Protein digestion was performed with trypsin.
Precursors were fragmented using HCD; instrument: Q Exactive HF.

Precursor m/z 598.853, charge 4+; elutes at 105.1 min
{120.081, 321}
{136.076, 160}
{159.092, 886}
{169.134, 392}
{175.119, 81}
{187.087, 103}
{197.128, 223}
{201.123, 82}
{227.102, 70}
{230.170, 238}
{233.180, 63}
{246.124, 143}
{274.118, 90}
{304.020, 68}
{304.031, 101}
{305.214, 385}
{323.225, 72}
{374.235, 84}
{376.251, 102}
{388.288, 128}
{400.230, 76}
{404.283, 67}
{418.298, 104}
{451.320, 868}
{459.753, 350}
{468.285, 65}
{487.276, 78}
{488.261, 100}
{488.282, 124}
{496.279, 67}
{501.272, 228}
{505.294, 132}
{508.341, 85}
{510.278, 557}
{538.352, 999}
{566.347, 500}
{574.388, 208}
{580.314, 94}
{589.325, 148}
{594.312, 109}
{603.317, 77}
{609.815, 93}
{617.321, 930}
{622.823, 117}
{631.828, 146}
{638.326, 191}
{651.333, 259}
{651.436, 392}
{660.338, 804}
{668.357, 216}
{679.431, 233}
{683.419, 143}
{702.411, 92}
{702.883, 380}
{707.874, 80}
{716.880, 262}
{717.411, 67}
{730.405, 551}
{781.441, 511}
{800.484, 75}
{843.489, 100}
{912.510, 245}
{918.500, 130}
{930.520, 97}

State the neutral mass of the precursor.
2391.383 Da = 4 × (m/z − 1.00728).

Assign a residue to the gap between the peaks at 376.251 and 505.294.
Measured gap 129.043 versus residue mass 129.043: a match to glutamate (E).

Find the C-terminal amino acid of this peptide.
Lysine (K).

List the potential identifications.
(tmtpro)-AEYLHTWGGLLPVISK(tmtpro) 99%

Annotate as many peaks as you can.
| m/z | ion |
|---|---|
| 451.320 | y1 |
| 538.352 | y2 |
| 651.436 | y3 |
| 376.251 | b1 |
| 505.294 | b2 |
| 668.357 | b3 |
| 781.441 | b4 |
| 918.500 | b5 |
| 459.753 | b5++ |
| 510.278 | b6++ |
| 603.317 | b7++ |
| 631.828 | b8++ |
| 660.338 | b9++ |
| 716.880 | b10++ |
| 501.272 | b6-H2O++ |
| 594.312 | b7-H2O++ |
| 622.823 | b8-H2O++ |
| 651.333 | b9-H2O++ |
| 707.874 | b10-H2O++ |
| 169.134 | PV-CO internal |
| 197.128 | PV internal |
| 201.123 | IS internal |
| 136.076 | Y immonium |
| 159.092 | W immonium |
| 305.214 | whole tag |

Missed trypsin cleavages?
Missed sites: 0.

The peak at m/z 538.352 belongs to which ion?
m/z 538.352, ion y2, the last 2 residues (SK), charge 1+.

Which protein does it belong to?
Ectonucleotide pyrophosphatase/phosphodiesterase family member 1 (Enpp1, Q924C3), residues 204 to 219; the same sequence is also encoded elsewhere (other genes: 1).

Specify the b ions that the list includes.
b1, b2, b3, b4, b5, b6, b7, b8, b9 and b10.